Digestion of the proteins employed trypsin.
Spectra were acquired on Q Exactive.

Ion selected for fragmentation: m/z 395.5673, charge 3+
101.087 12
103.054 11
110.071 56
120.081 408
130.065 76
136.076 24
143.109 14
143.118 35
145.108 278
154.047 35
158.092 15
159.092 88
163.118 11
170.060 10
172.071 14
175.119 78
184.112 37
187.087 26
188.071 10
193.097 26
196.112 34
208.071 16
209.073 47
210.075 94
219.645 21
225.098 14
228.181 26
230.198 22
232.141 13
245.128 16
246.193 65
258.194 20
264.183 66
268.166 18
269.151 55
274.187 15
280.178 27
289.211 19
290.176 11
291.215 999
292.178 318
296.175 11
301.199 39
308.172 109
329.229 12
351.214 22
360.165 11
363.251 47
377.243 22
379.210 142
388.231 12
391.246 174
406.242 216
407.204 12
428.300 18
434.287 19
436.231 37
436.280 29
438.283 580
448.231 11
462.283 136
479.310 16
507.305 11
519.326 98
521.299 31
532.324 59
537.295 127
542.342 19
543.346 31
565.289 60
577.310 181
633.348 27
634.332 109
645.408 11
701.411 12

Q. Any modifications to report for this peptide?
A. The answer is yes: an iTRAQ 4-plex tag on the N-terminus and an iTRAQ 4-plex tag on K8.

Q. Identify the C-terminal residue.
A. Lysine (K).

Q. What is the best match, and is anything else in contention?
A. (itraq4)-FVADGIFK(itraq4)
Certainty: almost certain
Not ruled out: none close

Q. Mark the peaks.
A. y1 at 291.22; y2 at 438.28; y2++ at 219.65; b1 at 292.18; b2 at 391.25; b3 at 462.28; b4 at 577.31; b5 at 634.33; y1-NH3 at 274.19; a1 at 264.18; a2 at 363.25; a3 at 434.29; imm(F) at 120.08; intact tag at 145.11

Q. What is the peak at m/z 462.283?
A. That peak, m/z 462.283, is b3: the first 3 residues (FVA), charge 1+.